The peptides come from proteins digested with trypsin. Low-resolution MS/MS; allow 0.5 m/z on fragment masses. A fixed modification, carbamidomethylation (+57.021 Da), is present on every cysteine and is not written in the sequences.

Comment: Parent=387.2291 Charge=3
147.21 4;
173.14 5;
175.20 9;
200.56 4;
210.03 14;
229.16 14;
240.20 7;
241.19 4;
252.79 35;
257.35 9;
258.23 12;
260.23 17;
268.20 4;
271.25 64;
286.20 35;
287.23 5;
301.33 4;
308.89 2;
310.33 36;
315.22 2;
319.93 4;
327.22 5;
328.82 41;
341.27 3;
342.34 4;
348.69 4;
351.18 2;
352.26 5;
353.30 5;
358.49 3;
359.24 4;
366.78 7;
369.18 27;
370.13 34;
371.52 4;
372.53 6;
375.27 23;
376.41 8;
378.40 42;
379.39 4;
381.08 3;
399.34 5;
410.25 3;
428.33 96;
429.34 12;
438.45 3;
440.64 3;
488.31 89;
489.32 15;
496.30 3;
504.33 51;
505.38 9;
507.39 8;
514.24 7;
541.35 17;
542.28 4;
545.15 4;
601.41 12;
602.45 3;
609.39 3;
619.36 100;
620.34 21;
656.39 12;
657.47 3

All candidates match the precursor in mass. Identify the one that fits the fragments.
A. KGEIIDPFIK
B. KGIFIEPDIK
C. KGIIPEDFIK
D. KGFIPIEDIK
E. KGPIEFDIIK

A

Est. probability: 0.98
Labelled peaks: y1 (147.21), y4^2 (252.79), y2 (260.23), b5^2 (271.25), y5^2 (310.33), b3 (315.22), b6^2 (328.82), y6^2 (366.78), b4-H2O (410.25), b4 (428.33), b4 13C (429.34), y4 (504.33), y4 13C (505.38), b5 (541.35), b5 13C (542.28), y5 (619.36), y5 13C (620.34), b6 (656.39), b6 13C (657.47)